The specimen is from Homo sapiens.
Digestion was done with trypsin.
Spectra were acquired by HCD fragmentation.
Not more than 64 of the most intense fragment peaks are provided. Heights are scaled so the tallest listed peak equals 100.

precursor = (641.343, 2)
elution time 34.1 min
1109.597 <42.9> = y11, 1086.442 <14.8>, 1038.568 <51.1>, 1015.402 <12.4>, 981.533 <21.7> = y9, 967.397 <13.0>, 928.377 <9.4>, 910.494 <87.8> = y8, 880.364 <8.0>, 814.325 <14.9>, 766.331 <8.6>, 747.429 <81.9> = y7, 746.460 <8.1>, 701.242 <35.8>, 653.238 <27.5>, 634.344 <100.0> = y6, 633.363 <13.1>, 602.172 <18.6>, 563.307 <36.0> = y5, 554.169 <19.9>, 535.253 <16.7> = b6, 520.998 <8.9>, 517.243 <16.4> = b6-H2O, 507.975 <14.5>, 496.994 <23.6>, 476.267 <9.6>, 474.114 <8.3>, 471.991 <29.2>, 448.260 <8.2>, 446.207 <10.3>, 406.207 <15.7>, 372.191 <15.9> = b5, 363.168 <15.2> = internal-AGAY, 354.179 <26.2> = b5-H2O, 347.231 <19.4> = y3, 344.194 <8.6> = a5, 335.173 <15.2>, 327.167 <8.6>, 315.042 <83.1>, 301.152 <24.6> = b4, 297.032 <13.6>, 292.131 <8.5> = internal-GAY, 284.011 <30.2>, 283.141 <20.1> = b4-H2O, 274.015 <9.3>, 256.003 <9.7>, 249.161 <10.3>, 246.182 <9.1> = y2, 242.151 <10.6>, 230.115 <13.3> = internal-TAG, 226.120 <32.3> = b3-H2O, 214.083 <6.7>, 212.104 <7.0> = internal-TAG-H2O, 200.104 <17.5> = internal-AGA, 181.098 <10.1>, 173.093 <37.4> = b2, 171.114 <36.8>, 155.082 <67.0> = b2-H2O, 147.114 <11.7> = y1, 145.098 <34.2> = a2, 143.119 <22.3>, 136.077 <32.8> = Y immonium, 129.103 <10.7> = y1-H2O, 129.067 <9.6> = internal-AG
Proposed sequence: ATAGAYIASQ(deam)TVK (confidence 0.99)
Modified residues: deamidation on Q10; Elemental formula: C56H92N14O20; Organism: Homo sapiens